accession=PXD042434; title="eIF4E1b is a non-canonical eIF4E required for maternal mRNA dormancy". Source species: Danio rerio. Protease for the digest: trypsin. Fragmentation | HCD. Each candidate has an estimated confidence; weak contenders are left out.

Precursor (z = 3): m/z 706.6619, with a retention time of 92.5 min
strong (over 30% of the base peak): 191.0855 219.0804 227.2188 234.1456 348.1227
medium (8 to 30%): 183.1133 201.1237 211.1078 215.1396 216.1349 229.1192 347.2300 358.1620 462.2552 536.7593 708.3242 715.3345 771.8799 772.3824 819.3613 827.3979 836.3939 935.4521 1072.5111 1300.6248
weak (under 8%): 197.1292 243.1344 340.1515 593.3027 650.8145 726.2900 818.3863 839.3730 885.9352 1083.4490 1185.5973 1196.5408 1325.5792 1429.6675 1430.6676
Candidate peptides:
#1 SMEVEIEDLHVQMDDISK - high
Calculated monoisotopic mass: 2116.9657 Da
Explained intensity: 84%
Cleavages seen: 12 of 17
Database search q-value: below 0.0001
Neutral mass: 2116.964 Da
Order not shown by the fragments: S1-M2, V4-E5, V11-Q12, M13-D14, S17-K18
Annotation:
- internal IS-H2O, 183.1133
- a2, 191.0855
- internal IS, 201.1237
- internal EV-H2O, 211.1078
- internal EI-CO, 215.1396
- y2-H2O, 216.1349
- b2, 219.0804
- internal EV, 229.1192
- y2, 234.1456
- internal EI, 243.1344
- internal EVE-H2O, 340.1515
- y3, 347.2300
- b3, 348.1227
- internal EVE, 358.1620
- y4, 462.2552
- y9++, 536.7593
- y10++, 593.3027
- y11++, 650.8145
- y6, 708.3242
- y12++, 715.3345
- y13++, 771.8799
- y13++ 13C, 772.3824
- y7-NH3, 819.3613
- y14-H2O++, 827.3979
- y15++, 885.9352
- y8, 935.4521
- y9, 1072.5111
- y10, 1185.5973
- y11, 1300.6248
- y12, 1429.6675
- y12 13C, 1430.6676